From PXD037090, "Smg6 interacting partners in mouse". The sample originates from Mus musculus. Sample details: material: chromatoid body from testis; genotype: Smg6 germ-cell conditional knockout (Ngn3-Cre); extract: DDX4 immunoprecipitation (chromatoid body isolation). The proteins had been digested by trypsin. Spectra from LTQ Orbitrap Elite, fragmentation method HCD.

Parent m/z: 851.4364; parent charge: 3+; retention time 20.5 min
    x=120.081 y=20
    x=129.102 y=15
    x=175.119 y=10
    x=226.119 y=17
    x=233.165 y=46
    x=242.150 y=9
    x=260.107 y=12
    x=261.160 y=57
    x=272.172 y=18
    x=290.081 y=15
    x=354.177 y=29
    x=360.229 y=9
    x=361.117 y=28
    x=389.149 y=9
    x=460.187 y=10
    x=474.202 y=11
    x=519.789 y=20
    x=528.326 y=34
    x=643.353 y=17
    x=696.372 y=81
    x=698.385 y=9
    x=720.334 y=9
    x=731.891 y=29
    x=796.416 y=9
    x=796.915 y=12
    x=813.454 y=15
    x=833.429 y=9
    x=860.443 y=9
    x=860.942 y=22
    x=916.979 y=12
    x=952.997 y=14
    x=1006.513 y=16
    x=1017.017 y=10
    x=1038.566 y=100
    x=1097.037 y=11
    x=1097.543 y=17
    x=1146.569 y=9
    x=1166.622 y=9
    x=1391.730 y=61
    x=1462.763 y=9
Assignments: 120.081 [imm F]; 175.119 [y_1]; 226.119 [int QP]; 233.165 [a_2]; 242.150 [int LQ]; 260.107 [int VC(+57.02)]; 261.160 [b_2]; 272.172 [y_2]; 290.081 [int C(+57.02)E]; 354.177 [int QPQ]; 360.229 [b_3]; 361.117 [int C(+57.02)EA]; 389.149 [int VC(+57.02)E]; 460.187 [int VC(+57.02)EA]; 474.202 [int C(+57.02)EAL]; 519.789 [y_9^2]; 528.326 [y_4]; 643.353 [y_5]; 696.372 [y_13^2]; 720.334 [b_6]; 731.891 [y_14^2]; 796.416 [y_15^2]; 796.915 [y_15^2 13C]; 813.454 [y_7]; 833.429 [b_7]; 860.443 [y_16^2]; 916.979 [y_17^2]; 1017.017 [y_19^2]; 1038.566 [y_9]; 1097.037 [y_20^2]; 1097.543 [y_20^2 13C]; 1146.569 [y_21^2]; 1166.622 [y_10]; 1391.730 [y_13]; 1462.763 [y_14]
Assignment: LFVC(+57.02)EALQEAPGAQPQAVDKQPR (confident)
PTMs: carbamidomethylation on C4
Share of listed intensity explained: 91%
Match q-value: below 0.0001
Order not shown by the fragments: L1-F2, E5-A6, P11-A13, P15-Q16, A17-V18, K20-Q21